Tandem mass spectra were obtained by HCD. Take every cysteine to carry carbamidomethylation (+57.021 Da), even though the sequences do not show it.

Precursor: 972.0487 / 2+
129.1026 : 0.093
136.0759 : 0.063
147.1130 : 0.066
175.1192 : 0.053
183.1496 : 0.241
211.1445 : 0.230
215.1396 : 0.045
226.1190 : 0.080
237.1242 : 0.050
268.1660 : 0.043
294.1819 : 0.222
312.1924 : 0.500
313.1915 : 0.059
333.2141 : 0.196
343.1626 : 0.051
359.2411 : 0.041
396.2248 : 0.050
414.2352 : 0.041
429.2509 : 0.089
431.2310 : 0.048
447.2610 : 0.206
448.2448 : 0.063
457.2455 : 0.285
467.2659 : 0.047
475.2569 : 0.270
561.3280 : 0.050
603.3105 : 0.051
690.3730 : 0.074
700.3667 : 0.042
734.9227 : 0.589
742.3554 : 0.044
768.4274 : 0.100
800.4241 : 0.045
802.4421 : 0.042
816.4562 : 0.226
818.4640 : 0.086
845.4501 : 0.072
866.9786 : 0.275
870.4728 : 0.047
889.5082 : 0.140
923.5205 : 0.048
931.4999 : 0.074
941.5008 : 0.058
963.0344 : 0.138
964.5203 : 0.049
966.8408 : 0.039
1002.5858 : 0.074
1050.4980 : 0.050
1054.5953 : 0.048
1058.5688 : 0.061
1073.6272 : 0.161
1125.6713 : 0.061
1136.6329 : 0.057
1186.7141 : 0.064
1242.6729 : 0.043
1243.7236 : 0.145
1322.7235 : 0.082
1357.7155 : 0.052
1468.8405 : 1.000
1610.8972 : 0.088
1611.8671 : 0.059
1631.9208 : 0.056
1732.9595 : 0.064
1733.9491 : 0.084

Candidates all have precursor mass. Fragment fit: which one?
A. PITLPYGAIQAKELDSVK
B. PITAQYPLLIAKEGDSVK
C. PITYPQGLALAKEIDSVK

Best fit: C
Matched b and y ions stand at 16 for A, 11 for B and 26 for C.

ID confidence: 0.99
Peak assignments:
147.1130: y1
333.2141: y3
448.2448: y4
561.3280: y5
690.3730: y6
818.4640: y7
889.5082: y8
1002.5858: y9
1073.6272: y10
1186.7141: y11
1243.7236: y12
1468.8405: y14
734.9227: y14(2+)
1631.9208: y15
816.4562: y15(2+)
1732.9595: y16
866.9786: y16(2+)
923.5205: y17(2+)
211.1445: b2
312.1924: b3
475.2569: b4
700.3667: b6
870.4728: b8
941.5008: b9
1054.5953: b10
1610.8972: b15
129.1026: y1-18
294.1819: b3-18
457.2455: b4-18
183.1496: a2
447.2610: a4
963.0344: prec-18(2+)
215.1396: int(IT)
226.1190: int(PQ)
396.2248: int(PQGL)
467.2659: int(PQGLA)
136.0759: immonium Y
1733.9491: y16 M+1